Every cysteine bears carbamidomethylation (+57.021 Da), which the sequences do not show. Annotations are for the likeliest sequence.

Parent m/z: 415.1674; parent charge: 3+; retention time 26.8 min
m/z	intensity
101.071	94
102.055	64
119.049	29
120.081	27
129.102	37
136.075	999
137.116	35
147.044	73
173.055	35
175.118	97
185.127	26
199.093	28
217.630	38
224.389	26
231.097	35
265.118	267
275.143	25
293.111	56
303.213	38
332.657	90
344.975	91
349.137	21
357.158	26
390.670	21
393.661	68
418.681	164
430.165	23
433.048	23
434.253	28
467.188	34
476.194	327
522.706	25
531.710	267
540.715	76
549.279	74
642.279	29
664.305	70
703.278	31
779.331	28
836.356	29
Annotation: {"102.055": "Imm-E", "136.075": "Imm-Y", "173.055": "internal-DG", "175.118": "y1", "217.630": "y3++", "265.118": "a2", "275.143": "y4++", "293.111": "b2", "303.213": "y2", "332.657": "y5++", "418.681": "y7++", "434.253": "y3", "467.188": "y8-H2O++", "476.194": "y8++", "531.710": "y9-H2O++", "540.715": "y9++", "549.279": "y4", "664.305": "y5", "779.331": "y6", "836.356": "y7"}
Call: YEDGDDDMKR (secure)
Mods: none
Monoisotopic mass: 1242.4823 Da
Share of listed intensity explained: 78%
Protein's organism: Homo sapiens
Measured neutral mass: 1242.480 Da
Residues the ladder does not order: none

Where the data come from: Sample from Homo sapiens. Precursors were fragmented using HCD.